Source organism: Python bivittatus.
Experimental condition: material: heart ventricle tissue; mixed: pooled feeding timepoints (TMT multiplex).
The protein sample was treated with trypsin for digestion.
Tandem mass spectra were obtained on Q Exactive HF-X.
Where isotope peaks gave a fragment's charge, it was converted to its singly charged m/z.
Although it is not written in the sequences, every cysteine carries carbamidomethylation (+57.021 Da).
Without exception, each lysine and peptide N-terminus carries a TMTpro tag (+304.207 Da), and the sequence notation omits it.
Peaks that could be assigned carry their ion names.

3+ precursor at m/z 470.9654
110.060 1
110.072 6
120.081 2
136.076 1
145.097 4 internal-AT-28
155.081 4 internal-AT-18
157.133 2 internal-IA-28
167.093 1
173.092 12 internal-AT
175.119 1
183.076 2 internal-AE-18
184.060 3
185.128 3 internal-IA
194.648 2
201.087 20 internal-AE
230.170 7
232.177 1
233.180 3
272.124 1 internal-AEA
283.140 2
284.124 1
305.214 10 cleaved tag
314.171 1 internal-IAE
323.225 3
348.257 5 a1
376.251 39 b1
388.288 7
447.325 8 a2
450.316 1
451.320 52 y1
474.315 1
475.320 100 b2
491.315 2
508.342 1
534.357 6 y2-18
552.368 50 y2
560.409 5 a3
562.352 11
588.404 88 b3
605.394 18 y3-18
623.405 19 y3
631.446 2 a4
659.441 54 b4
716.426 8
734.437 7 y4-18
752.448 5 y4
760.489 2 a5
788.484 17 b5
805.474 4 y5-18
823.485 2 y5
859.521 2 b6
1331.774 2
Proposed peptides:
  AVIAEATK - 0.99
Molecular formula: C51[13C]14H113N11[15N]4O18
Precursor error: +0.3 ppm
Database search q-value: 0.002
Neutral mass: 1409.874 Da
Residues whose order the peaks leave open: none